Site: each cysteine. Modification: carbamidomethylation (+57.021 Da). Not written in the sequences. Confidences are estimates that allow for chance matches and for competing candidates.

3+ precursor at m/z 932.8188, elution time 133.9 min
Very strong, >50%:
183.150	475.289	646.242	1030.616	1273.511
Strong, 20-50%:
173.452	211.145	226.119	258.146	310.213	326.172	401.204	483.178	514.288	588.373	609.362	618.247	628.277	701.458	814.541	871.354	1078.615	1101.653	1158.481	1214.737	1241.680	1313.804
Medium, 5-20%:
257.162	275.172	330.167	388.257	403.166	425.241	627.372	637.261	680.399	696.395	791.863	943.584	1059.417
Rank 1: GCHGAYPQMGVDPIVIASEIILSLQK
Estimated confidence: near certain, 99%
PTMs: only the fixed ones
Error: -0.2 ppm
Bonds covered: 17 of 25
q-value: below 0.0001
Species: Fusobacterium nucleatum
Precursor neutral mass: 2795.435 Da
Peaks accounted for:
ion	m/z
internal PI-CO	183.150
internal PI	211.145
internal PQ	226.119
y2-H2O	257.162
y2-NH3	258.146
y2	275.172
internal PIV	310.213
internal DPI	326.172
internal SEI	330.167
y3	388.257
internal IASE	401.204
internal MGVD	403.166
internal VDPI	425.241
y4	475.289
b5	483.178
y5	588.373
a6	618.247
internal PQMGVD	628.277
b12++	637.261
b6	646.242
y6	701.458
b15++	791.863
y7	814.541
b8	871.354
y8	943.584
y9	1030.616
b10	1059.417
y10	1101.653
b11	1158.481
y11	1214.737
b12	1273.511
y12	1313.804

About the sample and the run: Taxonomy: Fusobacterium nucleatum subsp. nucleatum ATCC 23726. The sample was digested using trypsin. MS instrument: Orbitrap Fusion | fragmentation: HCD.